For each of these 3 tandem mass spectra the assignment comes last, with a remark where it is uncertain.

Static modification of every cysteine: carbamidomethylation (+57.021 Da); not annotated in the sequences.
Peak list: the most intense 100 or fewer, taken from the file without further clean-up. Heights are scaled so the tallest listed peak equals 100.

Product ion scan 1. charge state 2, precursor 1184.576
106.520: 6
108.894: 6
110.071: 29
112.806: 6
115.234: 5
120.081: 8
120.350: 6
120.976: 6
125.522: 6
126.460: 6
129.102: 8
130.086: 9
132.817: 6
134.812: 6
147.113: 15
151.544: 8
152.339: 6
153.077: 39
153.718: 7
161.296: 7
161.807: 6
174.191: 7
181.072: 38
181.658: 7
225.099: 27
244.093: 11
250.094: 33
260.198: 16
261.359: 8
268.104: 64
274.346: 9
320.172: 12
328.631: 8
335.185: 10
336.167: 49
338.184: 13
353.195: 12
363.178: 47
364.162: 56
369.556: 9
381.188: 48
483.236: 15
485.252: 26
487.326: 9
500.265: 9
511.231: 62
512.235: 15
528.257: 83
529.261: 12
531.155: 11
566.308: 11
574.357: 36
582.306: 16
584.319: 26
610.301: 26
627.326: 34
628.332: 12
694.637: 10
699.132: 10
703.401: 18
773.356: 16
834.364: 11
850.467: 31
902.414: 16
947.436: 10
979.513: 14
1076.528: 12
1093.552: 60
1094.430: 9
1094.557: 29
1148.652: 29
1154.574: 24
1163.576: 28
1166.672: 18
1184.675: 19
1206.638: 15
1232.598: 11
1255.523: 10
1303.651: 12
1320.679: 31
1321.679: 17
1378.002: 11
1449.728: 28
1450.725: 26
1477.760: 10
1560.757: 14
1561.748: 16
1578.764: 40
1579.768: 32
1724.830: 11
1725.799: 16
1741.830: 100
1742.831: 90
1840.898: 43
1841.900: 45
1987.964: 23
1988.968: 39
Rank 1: [Acetyl]-HSIFVYEENINEFESNLLK with an M+1 precursor
Match confidence: 99%
Matched intensity: 41%
Bond coverage: 15 of 18
Measured neutral mass: 2367.137 Da (M+1 peak)
Order taken from the database: H1-I3, N16-L17
Matched peaks: {"110.071": "imm(H)", "120.081": "imm(F)", "129.102": "y1-H2O", "130.086": "y1-NH3", "147.113": "y1", "260.198": "y2", "487.326": "y4", "574.357": "y5", "703.401": "y6", "850.467": "y7", "979.513": "y8", "1076.528": "y9-NH3", "1093.552": "y9", "1094.557": "y9 isotope", "1206.638": "y10", "1303.651": "y11-NH3", "1320.679": "y11", "1321.679": "y11 isotope", "1449.728": "y12", "1450.725": "y12 isotope", "1560.757": "y13-H2O", "1561.748": "y13-NH3", "1578.764": "y13", "1579.768": "y13 isotope", "1741.830": "y14", "1742.831": "y14 isotope", "1840.898": "y15", "1841.900": "y15 isotope", "1987.964": "y16", "1988.968": "y16 isotope"}

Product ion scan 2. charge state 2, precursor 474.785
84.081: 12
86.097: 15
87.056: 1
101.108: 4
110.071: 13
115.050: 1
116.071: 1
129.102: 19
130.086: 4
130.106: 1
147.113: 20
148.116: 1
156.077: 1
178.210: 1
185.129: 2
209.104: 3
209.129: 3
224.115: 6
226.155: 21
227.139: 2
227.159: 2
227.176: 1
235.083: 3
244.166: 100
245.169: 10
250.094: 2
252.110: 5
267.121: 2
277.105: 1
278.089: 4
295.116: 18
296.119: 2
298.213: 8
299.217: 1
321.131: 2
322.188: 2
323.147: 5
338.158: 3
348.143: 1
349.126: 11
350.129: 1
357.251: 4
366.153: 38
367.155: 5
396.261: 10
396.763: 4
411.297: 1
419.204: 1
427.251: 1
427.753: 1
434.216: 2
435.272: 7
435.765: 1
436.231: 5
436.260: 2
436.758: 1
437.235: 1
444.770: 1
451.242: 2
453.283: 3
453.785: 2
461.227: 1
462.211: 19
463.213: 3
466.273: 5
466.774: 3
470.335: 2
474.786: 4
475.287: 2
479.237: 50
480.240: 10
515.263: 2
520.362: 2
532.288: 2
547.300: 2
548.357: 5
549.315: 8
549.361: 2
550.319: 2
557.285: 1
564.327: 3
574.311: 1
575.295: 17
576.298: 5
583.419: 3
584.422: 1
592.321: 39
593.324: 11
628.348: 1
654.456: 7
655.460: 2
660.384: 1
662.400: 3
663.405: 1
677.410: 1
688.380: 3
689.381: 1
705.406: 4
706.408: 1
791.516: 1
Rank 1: [Acetyl]-N[Deamidated]HAILIPK
Match confidence: 90%
Matched intensity: 45%
Bond coverage: 7 of 7
Measured neutral mass: 947.555 Da
Order taken from the database: none
Matched peaks: {"84.081": "imm(K-NH3)", "86.097": "imm(L/I)", "101.108": "imm(K)", "110.071": "imm(H)", "129.102": "y1-H2O", "130.086": "y1-NH3", "130.106": "y1-H2O isotope", "147.113": "y1", "148.116": "y1 isotope", "185.129": "internal AI", "209.104": "internal HA", "226.155": "y2-H2O", "227.139": "y2-NH3", "227.159": "y2-H2O isotope", "227.176": "internal IL", "244.166": "y2", "245.169": "y2 isotope", "298.213": "internal AIL", "299.217": "internal AIL isotope", "322.188": "internal HAI", "357.251": "y3", "396.261": "y7²⁺", "396.763": "y7²⁺ isotope", "411.297": "internal AILI", "435.272": "internal HAIL", "470.335": "y4", "474.786": "precursor²⁺", "475.287": "precursor²⁺ isotope", "583.419": "y5", "584.422": "y5 isotope", "654.456": "y6", "655.460": "y6 isotope", "791.516": "y7"}

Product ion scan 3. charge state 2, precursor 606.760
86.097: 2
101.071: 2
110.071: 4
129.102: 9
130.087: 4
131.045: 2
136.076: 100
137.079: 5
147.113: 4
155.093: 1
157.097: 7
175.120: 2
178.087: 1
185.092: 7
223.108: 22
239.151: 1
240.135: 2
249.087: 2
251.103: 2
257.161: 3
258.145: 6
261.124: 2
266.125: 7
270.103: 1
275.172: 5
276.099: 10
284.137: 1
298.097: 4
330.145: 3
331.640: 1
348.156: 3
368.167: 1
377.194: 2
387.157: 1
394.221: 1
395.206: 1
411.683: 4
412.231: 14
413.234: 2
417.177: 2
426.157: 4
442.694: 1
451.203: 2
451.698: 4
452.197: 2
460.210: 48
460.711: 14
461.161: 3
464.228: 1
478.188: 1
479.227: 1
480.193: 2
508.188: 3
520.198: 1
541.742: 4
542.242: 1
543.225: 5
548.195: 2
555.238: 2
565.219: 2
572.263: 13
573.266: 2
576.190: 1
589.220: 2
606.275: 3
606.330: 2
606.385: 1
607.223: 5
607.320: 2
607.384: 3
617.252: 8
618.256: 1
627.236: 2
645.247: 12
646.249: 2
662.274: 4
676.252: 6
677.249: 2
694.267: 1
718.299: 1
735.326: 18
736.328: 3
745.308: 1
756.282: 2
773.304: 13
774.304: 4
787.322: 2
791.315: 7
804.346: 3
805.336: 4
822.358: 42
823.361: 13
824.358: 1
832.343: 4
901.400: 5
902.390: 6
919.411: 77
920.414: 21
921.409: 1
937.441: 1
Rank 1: not identified
Measured neutral mass: 1211.505 Da

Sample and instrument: The origin of the sample is Borreliella burgdorferi. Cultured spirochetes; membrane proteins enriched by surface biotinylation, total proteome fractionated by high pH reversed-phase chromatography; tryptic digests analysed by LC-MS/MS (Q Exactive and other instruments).